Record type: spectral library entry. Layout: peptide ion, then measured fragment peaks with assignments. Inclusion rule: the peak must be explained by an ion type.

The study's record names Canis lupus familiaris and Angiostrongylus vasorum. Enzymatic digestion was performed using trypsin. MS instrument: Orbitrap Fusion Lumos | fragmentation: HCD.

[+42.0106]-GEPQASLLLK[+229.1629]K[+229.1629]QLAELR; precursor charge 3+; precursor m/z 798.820
102.055   12% (imm. E);
175.118   29% (y1);
198.123   11% (int. PQ-CO);
226.118   51% (int. PQ);
230.169   60% (intact tag);
288.202   47% (y2);
297.155   24% (int. PQA);
454.191   11% (b4);
722.795   93% (y15 3+);
779.014   28% (y9 2+);
835.558   23% (y10 2+);
892.095   20% (y11 2+);
927.104   13% (y12-NH3 2+);
935.615   57% (y12 2+);
971.134   100% (y13 2+);
1026.649   18% (y14-NH3 2+);
1035.163   55% (y14 2+);
1083.689   56% (y15 2+);
1086.684   10% (y7)
Match probability: 0.99

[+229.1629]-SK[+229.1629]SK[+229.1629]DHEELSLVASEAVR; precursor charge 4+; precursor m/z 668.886
175.118   28% (y1);
230.169   16% (intact tag);
345.224   16% (y3);
411.929   80% (b5 3+);
457.615   16% (b6 3+);
500.630   34% (b7 3+);
543.644   100% (b8 3+);
561.298   38% (y5);
581.338   44% (b9 3+);
610.349   66% (b10 3+);
617.391   39% (b5 2+);
632.334   86% (y6);
648.043   20% (b11 3+);
664.632   21% (prec-NH3 4+);
681.067   16% (b12 3+);
731.402   62% (y7);
750.441   10% (b7 2+);
814.962   19% (b8 2+);
844.486   29% (y8);
906.014   27% (b10-H2O 2+);
915.020   16% (b10 2+);
931.518   47% (y9);
971.561   14% (b11 2+);
1044.600   19% (y10);
1173.642   21% (y11);
1439.742   28% (y13)
Match probability: 0.99

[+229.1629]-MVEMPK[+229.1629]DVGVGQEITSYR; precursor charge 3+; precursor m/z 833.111
175.119   31% (y1);
230.170   90% (intact tag);
321.155   13% (y2-NH3);
333.215   22% (a1);
361.210   49% (b1);
460.278   23% (b2);
526.261   11% (y4);
561.325   10% (a3);
589.321   74% (b3);
639.345   17% (y5);
645.352   87% (b7 2+);
694.886   20% (b8 2+);
720.361   43% (b4);
723.397   36% (b9 2+);
772.931   26% (b10 2+);
801.441   25% (b11 2+);
827.107   16% (prec-H2O 3+);
865.471   27% (b12 2+);
889.484   57% (y14 2+);
929.992   44% (b13 2+);
953.466   32% (y8);
955.004   19% (y15 2+);
986.532   11% (b14 2+);
1019.527   20% (y16 2+);
1052.534   18% (y9);
1069.059   25% (y17 2+);
1109.555   55% (y10);
1208.623   100% (y11);
1323.649   28% (y12);
1777.957   21% (y14)
Match probability: 0.99

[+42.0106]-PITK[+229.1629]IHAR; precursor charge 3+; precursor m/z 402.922
110.071   18% (imm. H);
112.075   56% (a1);
140.070   100% (b1);
175.119   43% (y1);
181.108   4% (int. HA-CO);
192.111   5% (y3 2+);
209.103   11% (int. HA);
225.159   14% (a2);
230.170   39% (intact tag);
246.155   19% (y2);
251.150   9% (int. IH);
253.155   8% (b2);
366.188   14% (y3-NH3);
383.215   19% (y3);
427.282   11% (y5 2+);
441.302   20% (int. TK[+229.1629]-H2O);
459.313   19% (int. TK[+229.1629]);
469.296   5% (y6-NH3 2+);
477.806   51% (y6 2+);
496.299   20% (y4);
534.348   22% (y7 2+);
572.396   15% (int. ITK[+229.1629])
Match probability: 0.99

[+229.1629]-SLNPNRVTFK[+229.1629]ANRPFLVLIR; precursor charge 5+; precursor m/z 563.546
175.118   79% (y1);
230.169   36% (intact tag);
317.201   25% (b1);
401.286   24% (y3);
430.285   40% (b2);
500.354   48% (y4);
539.326   19% (b10 3+);
544.328   100% (b3);
602.042   53% (y13 3+);
613.438   38% (y5);
635.065   29% (y14 3+);
760.507   22% (y6);
772.123   19% (b16 3+);
805.144   33% (b17 3+);
857.559   81% (y7)
Match probability: 0.99